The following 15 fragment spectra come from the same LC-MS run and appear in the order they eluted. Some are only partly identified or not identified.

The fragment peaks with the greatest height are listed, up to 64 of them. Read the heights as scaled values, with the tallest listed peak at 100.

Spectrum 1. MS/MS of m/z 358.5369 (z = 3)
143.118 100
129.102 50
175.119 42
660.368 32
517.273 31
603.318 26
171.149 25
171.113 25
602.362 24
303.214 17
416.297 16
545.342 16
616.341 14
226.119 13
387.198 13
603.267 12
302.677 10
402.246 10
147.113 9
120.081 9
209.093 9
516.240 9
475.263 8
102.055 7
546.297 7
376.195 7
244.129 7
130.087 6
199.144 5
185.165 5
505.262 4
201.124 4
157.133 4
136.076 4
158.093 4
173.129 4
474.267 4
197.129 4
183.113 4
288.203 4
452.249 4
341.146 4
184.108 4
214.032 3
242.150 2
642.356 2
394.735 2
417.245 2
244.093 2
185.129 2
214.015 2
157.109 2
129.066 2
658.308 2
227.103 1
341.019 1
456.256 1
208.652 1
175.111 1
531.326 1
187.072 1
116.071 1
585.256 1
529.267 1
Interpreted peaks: 143.118: a2 | 157.109: y1-H2O | 158.093: y1-NH3 | 171.113: b2 | 175.119: y1 | 208.652: y3++ | 244.129: DK internal | 303.214: y2 | 394.735: y6++ | 416.297: y3 | 452.249: y7++ | 529.267: b5 | 545.342: y4 | 642.356: y5-H2O | 658.308: b6 | 660.368: y5
Candidates:
- GIDKDQ(deam)IKR | 0.99
Backbone bonds with an ion: 7 of 8

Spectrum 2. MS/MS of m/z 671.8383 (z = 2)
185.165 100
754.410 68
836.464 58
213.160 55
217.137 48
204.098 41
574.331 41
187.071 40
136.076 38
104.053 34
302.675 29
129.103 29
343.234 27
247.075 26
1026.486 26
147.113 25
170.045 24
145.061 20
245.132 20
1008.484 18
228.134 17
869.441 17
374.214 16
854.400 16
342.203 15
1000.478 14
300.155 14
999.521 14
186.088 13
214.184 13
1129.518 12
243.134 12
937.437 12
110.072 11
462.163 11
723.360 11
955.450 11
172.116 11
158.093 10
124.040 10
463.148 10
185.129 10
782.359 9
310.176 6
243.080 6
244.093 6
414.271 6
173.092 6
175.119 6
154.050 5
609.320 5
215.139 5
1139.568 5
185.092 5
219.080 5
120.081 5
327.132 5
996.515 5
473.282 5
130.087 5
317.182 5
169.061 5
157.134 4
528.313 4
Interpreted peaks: 104.053: immonium M | 129.103: y1-H2O | 130.087: y1-NH3 | 147.113: y1 | 185.165: a2 | 213.160: b2 | 342.203: b3 | 343.234: y3 | 414.271: y4 | 528.313: y5 | 754.410: y7 | 869.441: y8 | 1000.478: y9 | 1129.518: y10
Candidates:
- VLEMDPENAPVK isolated at M+1 | 0.99
Backbone bonds with an ion: 8 of 11

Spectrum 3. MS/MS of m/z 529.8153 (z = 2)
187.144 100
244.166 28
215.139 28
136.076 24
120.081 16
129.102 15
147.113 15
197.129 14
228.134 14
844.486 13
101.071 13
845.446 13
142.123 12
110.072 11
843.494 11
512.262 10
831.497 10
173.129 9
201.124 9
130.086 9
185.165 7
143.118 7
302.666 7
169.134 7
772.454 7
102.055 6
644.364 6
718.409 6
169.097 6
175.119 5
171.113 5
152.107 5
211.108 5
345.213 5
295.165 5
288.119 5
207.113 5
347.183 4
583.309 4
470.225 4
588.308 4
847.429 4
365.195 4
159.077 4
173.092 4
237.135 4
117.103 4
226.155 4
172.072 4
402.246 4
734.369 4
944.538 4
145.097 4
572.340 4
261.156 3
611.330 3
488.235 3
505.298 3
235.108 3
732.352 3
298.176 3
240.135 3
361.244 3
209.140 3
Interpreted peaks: 129.102: y1-H2O | 130.086: y1-NH3 | 147.113: y1 | 187.144: a2 | 197.129: b2-H2O | 215.139: b2 | 226.155: y2-H2O | 244.166: y2 | 345.213: y3 | 572.340: y5 | 583.309: b6-NH3 | 772.454: y7 | 843.494: y8 | 944.538: y9
Candidates:
- LTASINLTPK isolated at M+1 | 0.99
Backbone bonds with an ion: 7 of 9

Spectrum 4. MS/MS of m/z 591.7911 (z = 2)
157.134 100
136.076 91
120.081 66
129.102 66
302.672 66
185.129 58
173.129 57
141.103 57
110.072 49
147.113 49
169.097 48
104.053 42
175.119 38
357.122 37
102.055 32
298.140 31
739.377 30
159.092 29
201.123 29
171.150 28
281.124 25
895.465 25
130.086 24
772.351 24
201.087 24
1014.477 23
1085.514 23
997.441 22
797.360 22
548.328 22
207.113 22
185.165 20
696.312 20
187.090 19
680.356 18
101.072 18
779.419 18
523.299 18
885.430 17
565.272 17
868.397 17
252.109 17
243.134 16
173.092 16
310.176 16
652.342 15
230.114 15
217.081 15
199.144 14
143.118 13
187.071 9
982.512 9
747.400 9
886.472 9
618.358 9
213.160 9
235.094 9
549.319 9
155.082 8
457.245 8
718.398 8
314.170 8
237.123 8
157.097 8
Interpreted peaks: 102.055: immonium E | 104.053: immonium M | 120.081: immonium F | 157.134: a2 | 175.119: y1 | 185.129: b2 | 314.170: b3 | 565.272: y4 | 696.312: y5 | 797.360: y6 | 868.397: y7 | 997.441: y8
Candidates:
- ALEATMENFR isolated at M+1 | 0.90
Backbone bonds with an ion: 6 of 9

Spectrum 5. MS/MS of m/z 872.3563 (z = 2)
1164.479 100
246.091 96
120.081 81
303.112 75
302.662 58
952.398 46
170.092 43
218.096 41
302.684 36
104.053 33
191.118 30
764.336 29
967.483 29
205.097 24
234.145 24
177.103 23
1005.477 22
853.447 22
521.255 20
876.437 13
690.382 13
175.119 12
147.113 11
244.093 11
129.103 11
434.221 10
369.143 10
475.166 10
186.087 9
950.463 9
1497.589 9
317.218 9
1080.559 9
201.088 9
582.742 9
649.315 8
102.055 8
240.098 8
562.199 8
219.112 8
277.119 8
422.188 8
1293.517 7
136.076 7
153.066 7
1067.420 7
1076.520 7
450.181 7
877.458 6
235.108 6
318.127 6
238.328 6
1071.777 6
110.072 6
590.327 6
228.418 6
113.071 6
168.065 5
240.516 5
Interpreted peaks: 102.055: immonium E | 104.053: immonium M | 120.081: immonium F | 175.119: y1 | 177.103: GF-CO internal | 205.097: GF internal | 218.096: a2 | 244.093: NE internal | 246.091: b2 | 277.119: FE internal | 303.112: b3 | 422.188: a4 | 434.221: y3 | 450.181: b4 | 562.199: b5-NH3 | 582.742: y10++ | 764.336: y6 | 952.398: y8 | 1067.420: y9 | 1164.479: y10 | 1293.517: y11
Candidates:
- NMGFEPDGMSNEQMR isolated at M+1 | 0.99
Backbone bonds with an ion: 9 of 14

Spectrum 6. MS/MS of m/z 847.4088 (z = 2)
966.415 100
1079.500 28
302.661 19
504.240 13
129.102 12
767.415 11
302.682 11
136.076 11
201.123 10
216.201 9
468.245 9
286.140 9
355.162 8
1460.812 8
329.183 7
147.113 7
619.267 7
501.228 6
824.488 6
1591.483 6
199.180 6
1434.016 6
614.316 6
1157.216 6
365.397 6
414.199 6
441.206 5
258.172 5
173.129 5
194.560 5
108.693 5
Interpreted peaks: 129.102: y1-H2O | 136.076: immonium Y | 147.113: y1 | 173.129: SL-CO internal | 201.123: SL internal | 286.140: b3 | 329.183: QSL internal | 414.199: b4 | 501.228: b5 | 504.240: y5 | 614.316: b6 | 619.267: y6 | 966.415: y9 | 1079.500: y10
Candidates:
- LGDQSLLPYSDGEGNK isolated at M+1 | 0.99
Backbone bonds with an ion: 8 of 15

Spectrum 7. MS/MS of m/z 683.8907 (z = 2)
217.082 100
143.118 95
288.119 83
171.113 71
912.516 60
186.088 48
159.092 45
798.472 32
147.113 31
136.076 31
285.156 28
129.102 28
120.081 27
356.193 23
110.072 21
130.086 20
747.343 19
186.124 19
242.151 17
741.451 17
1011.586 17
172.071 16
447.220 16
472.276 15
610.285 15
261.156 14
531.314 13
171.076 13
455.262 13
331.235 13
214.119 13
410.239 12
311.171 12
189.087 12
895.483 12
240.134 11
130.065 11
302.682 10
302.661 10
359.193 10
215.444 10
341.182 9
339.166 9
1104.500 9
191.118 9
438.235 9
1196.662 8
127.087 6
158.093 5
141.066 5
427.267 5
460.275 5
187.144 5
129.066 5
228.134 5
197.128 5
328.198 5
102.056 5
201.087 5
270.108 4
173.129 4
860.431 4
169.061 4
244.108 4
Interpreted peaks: none
Candidates: not identified

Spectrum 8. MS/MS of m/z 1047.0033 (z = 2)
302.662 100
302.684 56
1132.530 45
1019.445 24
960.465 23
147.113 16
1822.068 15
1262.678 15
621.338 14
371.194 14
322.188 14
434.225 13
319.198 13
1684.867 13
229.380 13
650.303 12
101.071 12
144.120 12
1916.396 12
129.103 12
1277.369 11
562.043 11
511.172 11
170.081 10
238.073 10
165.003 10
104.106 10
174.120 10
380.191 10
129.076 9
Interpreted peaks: 129.103: y1-H2O | 147.113: y1 | 319.198: y3 | 434.225: y4 | 650.303: y6 | 960.465: y9 | 1019.445: b9 | 1132.530: b10
Candidates:
- RGMEELTSDIPNVSEDATK isolated at M+1 | 0.90
Backbone bonds with an ion: 6 of 18

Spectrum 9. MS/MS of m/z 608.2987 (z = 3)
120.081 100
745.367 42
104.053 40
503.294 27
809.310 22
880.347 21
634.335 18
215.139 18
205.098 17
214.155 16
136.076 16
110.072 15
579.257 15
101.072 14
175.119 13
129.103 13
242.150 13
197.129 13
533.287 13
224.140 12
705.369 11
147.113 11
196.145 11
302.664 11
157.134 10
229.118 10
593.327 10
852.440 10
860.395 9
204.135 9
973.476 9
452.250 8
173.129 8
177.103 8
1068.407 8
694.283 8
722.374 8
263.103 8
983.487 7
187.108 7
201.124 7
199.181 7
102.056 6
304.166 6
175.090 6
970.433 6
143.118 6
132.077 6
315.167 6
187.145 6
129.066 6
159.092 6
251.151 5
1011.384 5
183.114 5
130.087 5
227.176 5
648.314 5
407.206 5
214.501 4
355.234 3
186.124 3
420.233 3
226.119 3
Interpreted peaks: 101.072: immonium Q | 104.053: immonium M | 110.072: immonium H | 120.081: immonium F | 175.119: y1 | 242.150: GAI internal | 263.103: b2 | 503.294: y5 | 634.335: y6 | 705.369: y7 | 852.440: y8 | 970.433: b9
Candidates:
- FDVGHSQAQFAMGAISR isolated at M+1 | 0.90
Backbone bonds with an ion: 6 of 16

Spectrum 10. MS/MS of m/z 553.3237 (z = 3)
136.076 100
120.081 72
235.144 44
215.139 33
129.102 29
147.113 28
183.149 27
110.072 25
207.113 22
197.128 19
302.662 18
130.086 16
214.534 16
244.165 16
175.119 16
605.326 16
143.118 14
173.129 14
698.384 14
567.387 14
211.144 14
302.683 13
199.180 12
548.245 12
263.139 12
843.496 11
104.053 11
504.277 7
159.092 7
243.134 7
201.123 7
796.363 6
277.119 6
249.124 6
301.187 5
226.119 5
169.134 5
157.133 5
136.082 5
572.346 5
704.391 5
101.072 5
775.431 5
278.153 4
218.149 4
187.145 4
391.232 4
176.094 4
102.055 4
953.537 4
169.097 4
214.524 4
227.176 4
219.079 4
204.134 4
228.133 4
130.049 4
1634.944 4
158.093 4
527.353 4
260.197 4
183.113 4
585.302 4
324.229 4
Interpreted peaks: 102.055: immonium E | 158.093: y1-NH3 | 175.119: y1 | 249.124: b4-NH3++ | 504.277: y4 | 572.346: y11++ | 585.302: b5 | 605.326: y5 | 698.384: b6 | 704.391: y6 | 775.431: y7 | 953.537: b9
Candidates:
- IRDEAIIAAVTLSER isolated at M+1 | 0.90
Backbone bonds with an ion: 8 of 14

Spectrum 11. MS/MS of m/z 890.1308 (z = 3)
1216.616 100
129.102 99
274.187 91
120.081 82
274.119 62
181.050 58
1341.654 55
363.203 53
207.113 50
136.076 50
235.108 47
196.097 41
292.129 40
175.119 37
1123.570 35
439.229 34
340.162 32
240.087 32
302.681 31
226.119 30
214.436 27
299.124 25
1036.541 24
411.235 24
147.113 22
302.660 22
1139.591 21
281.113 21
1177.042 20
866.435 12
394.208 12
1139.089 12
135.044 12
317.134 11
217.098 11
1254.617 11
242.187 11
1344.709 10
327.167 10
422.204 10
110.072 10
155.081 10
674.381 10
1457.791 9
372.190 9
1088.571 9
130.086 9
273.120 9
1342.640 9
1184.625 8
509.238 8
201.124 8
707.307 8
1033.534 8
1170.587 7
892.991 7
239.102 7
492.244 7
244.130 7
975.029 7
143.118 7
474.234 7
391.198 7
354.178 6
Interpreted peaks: 120.081: immonium F | 136.076: immonium Y | 175.119: y1 | 201.124: VT internal | 207.113: a2 | 217.098: b2-H2O | 226.119: PQ internal | 235.108: b2 | 242.187: LK internal | 244.130: SGV internal | 274.119: b3-H2O | 274.187: y2 | 292.129: b3 | 327.167: PQT internal | 363.203: a4 | 372.190: y3-NH3 | 391.198: b4 | 474.234: b5-H2O | 492.244: b5 | 674.381: y6 | 892.991: y16++ | 1088.571: y20++ | 1139.089: y21++ | 1139.591: y21++ isotope | 1216.616: y11 | 1344.709: y12 | 1457.791: y13
Candidates:
- FSGVTGGNYDVILKPQTTDATLDVR isolated at M+1 | 0.90
Backbone bonds with an ion: 11 of 24

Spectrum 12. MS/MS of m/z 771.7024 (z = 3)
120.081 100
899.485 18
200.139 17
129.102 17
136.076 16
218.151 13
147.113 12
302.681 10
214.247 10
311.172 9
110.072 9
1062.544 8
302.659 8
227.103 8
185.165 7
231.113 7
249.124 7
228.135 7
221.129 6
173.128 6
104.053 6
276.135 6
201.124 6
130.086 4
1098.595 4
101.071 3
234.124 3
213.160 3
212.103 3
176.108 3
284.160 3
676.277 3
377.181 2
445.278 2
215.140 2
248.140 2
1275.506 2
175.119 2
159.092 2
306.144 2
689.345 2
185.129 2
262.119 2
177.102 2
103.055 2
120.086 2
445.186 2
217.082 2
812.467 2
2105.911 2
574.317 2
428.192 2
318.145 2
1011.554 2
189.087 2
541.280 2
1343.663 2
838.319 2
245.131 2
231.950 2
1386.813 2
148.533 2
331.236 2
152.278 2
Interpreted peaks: none
Candidates: none found

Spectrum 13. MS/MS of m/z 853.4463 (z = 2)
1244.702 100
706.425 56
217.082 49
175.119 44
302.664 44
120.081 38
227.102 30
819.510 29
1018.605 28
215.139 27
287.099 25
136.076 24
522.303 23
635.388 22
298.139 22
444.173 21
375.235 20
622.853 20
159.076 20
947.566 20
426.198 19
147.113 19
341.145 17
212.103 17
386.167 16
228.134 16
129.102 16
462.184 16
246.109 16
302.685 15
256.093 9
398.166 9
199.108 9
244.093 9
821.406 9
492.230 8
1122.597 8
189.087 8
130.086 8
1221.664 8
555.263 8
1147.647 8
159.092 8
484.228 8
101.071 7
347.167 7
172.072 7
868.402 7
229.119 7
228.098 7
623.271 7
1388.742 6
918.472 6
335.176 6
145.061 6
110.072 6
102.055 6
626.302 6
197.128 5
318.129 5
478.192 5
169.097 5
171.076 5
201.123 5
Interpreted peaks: none
Candidates: no reliable match

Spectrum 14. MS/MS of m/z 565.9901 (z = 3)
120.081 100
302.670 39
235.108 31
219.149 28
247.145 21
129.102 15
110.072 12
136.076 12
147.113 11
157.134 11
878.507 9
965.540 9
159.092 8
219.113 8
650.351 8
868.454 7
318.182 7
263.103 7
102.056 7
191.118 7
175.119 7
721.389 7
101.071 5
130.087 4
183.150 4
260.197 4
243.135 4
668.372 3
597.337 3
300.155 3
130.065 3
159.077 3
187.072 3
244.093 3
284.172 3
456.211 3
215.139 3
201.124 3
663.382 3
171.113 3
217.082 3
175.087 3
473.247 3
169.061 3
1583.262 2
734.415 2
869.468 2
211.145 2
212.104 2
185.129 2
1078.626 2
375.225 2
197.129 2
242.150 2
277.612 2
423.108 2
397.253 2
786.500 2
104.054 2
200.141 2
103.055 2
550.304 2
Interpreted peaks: 102.056: immonium E | 110.072: immonium H | 120.081: immonium F | 129.102: y1-H2O | 130.087: y1-NH3 | 147.113: y1 | 157.134: AL-CO internal | 159.077: GE-CO internal | 169.061: GE-H2O internal | 171.113: LG internal | 183.150: PL-CO internal | 185.129: AL internal | 187.072: GE internal | 191.118: FA-CO internal | 201.124: IS internal | 211.145: PL internal | 215.139: EI-CO internal | 219.113: FA internal | 219.149: a2 | 242.150: ALG internal | 243.135: EI internal | 247.145: b2 | 284.172: y2 | 300.155: LGE internal | 318.182: b3 | 597.337: y5 | 668.372: y6 | 878.507: y8 | 965.540: y9 | 1078.626: y10
Candidates:
- VFALGEISPLAIEAHK isolated at M+1 | 0.99
Backbone bonds with an ion: 9 of 15

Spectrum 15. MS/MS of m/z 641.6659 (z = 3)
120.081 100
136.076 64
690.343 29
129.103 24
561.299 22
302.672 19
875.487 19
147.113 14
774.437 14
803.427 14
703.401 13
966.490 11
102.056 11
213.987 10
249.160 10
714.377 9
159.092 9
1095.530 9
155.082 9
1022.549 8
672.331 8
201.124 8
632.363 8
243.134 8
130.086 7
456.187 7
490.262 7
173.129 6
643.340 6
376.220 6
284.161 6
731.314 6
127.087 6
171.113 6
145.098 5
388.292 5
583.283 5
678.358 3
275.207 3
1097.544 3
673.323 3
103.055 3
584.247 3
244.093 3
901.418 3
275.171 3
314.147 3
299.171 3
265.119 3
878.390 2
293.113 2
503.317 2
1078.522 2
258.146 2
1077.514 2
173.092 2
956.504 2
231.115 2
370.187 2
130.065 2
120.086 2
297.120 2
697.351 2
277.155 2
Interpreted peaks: 102.056: immonium E | 129.103: y1-H2O | 130.086: y1-NH3 | 136.076: immonium Y | 147.113: y1 | 173.129: a2 | 201.124: b2 | 243.134: IE internal | 249.160: YI-CO internal | 258.146: y2-NH3 | 265.119: EY-CO internal | 275.171: y2 | 277.155: YI internal | 284.161: b3-H2O | 293.113: EY internal | 299.171: NAI internal | 314.147: QNA internal | 376.220: y3 | 490.262: y4 | 561.299: y5 | 643.340: b6 | 672.331: y6-H2O | 690.343: y6 | 697.351: y12++ | 714.377: b7 | 803.427: y7 | 956.504: b9 | 966.490: y8 | 1077.514: y9-H2O | 1078.522: y9-H2O isotope | 1095.530: y9
Candidates:
- ISTVQNAIEYIEANTQK isolated at M+1 | 0.99
Backbone bonds with an ion: 13 of 16

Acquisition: Faecal microbial cells extracted in phosphate/Tween buffer, SDS lysis with bead beating, acetone/methanol precipitation, LysC/trypsin digestion, C18 StageTips; EASY-nLC 1200 with 20 cm C18 column, 113 min gradient, Q Exactive HF top-12 DDA with HCD. Conditions of this sample: organism: mouse gut metagenome; material: faeces. The protease used was trypsin. Instrument: Q Exactive HF; fragmentation: HCD.